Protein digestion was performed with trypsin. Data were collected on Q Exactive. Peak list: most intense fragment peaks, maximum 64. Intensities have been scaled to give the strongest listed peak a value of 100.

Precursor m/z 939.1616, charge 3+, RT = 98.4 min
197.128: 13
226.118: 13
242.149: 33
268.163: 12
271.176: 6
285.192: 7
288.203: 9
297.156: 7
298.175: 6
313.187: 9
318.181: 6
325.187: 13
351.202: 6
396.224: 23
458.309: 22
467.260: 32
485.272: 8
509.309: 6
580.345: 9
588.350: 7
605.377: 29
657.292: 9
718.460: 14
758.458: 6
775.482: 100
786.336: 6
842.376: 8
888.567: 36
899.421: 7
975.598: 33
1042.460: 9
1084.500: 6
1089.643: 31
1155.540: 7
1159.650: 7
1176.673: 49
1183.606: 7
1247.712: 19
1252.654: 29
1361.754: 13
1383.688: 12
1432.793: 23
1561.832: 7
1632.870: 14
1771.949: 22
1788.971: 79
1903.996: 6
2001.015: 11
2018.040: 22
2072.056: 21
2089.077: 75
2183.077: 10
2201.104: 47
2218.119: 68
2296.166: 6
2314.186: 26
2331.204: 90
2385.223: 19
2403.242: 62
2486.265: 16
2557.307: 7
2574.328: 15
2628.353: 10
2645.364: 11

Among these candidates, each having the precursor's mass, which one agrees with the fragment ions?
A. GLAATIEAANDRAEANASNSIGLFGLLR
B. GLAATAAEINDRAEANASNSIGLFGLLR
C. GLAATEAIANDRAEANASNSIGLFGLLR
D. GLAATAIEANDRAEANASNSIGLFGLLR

D, that is, GLAATAIEANDRAEANASNSIGLFGLLR.

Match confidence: 99%
Interpreted peaks:
242.149,b_3
271.176,y_2-NH3
285.192,a_4
288.203,y_2
313.187,b_4
318.181,internal-GLF
396.224,b_5-H2O
458.309,y_4
467.260,b_6-H2O
485.272,b_6
580.345,b_7-H2O
588.350,y_5-NH3
605.377,y_5
718.460,y_6
758.458,y_7-NH3
775.482,y_7
888.567,y_8
975.598,y_9
1089.643,y_10
1159.650,y_11-NH3
1176.673,y_11
1183.606,b_12
1247.712,y_12
1361.754,y_13
1383.688,b_14
1432.793,y_14
1561.832,y_15
1632.870,y_16
1771.949,y_17-NH3
1788.971,y_17
1903.996,y_18
2001.015,y_19-NH3
2018.040,y_19
2072.056,y_20-NH3
2089.077,y_20
2201.104,y_21-NH3
2218.119,y_21
2314.186,y_22-NH3
2331.204,y_22
2385.223,y_23-NH3
2486.265,y_24-NH3
2557.307,y_25-NH3
2574.328,y_25
2628.353,y_26-NH3
2645.364,y_26